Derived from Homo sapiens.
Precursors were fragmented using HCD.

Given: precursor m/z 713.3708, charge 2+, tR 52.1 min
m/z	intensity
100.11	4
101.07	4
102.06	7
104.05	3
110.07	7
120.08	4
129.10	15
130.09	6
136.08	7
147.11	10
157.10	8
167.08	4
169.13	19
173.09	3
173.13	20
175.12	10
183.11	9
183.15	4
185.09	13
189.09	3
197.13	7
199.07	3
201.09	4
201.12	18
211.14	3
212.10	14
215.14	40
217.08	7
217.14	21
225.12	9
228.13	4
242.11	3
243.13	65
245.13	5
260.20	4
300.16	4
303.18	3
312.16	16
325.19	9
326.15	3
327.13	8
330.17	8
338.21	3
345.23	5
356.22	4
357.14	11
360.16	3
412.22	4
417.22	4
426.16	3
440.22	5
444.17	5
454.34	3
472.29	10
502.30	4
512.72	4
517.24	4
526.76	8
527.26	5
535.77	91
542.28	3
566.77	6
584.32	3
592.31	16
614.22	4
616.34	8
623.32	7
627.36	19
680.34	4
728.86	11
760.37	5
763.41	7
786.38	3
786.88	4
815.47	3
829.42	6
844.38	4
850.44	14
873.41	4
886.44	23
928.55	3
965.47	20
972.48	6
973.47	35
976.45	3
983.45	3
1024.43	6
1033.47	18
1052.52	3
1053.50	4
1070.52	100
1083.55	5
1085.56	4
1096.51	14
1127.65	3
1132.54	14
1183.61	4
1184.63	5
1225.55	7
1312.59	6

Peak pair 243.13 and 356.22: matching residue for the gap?
With a residue mass of 113.08, leucine or isoleucine (L/I) matches the gap of 113.09.

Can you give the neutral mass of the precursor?
It comes to 1424.727 Da, via (m/z − 1.00728) × 2.

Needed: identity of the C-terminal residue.
Arginine [R].

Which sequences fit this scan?
1) ELLPSGDSPLNQR, probability 99%

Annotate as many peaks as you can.
101.07 (immonium Q), 102.06 (a1), 157.10 (int(PS-CO)), 167.08 (int(PS-H2O)), 175.12 (y1), 183.15 (int(LP-CO)), 185.09 (int(PS)), 211.14 (int(LP)), 215.14 (a2), 225.12 (b2-H2O), 228.13 (int(LN)), 242.11 (int(PSG)), 243.13 (b2), 303.18 (y2), 325.19 (int(PLN)), 338.21 (b3-H2O), 356.22 (b3), 357.14 (int(PSGD)), 412.22 (int(SPLN)), 417.22 (y3), 444.17 (int(PSGDS)), 526.76 (y10-H2O++), 527.26 (y10-NH3++), 535.77 (y10++), 592.31 (y11++), 627.36 (y5), 829.42 (y7), 886.44 (y8), 973.47 (y9), 1052.52 (y10-H2O), 1053.50 (y10-NH3), 1070.52 (y10), 1183.61 (y11)

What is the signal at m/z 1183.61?
Ion: y11. m/z: 1183.61. Corresponds to the last 11 residues (LPSGDSPLNQR), charge 1+.

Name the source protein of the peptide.
GATOR1 complex protein NPRL3 (NPRL3, Q12980), residues 469 to 481.

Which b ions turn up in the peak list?
b2 and b3.